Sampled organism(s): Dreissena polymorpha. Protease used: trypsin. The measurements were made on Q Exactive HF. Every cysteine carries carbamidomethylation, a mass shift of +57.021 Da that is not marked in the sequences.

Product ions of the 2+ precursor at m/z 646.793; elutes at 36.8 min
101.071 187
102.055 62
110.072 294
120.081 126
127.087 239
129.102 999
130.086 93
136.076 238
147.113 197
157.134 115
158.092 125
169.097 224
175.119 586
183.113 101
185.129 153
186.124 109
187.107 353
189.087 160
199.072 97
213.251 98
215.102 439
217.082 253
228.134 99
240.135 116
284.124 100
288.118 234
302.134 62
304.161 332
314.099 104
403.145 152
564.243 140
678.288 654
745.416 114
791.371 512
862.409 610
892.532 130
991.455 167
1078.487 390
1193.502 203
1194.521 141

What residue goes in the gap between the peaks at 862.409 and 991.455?
A gap of 129.046 fits glutamate (E), residue mass 129.043.

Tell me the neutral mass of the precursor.
Subtract 1.00728 from the m/z and multiply the result by 2: 1291.571 Da.

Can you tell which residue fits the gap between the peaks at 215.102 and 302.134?
Taking the difference yields 87.032, in agreement with serine (S), residue mass 87.032.

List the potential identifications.
VDSEAINMEER
Confidence: 0.99
Alternative assignments: none in contention

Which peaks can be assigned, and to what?
175.119 [y1 +R], 304.161 [y2 +E], 564.243 [y4 +ME], 678.288 [y5 +N], 791.371 [y6 +I], 862.409 [y7 +A], 991.455 [y8 +E], 1078.487 [y9 +S], 1193.502 [y10 +D], 215.102 [b2 +VD], 302.134 [b3 +S], 158.092 [y1-NH3], 284.124 [b3-H2O], 187.107 [a2], 157.134 [int(AI-CO)], 185.129 [int(AI)], 189.087 [int(SE-CO)], 199.072 [int(SE-H2O)], 217.082 [int(SE)], 228.134 [int(IN)], 288.118 [int(SEA)], 403.145 [int(DSEA)], 102.055 [E immonium]

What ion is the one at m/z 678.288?
The peak at m/z 678.288 is the ion y5, which here means the last 5 residues (NMEER), charge 1+.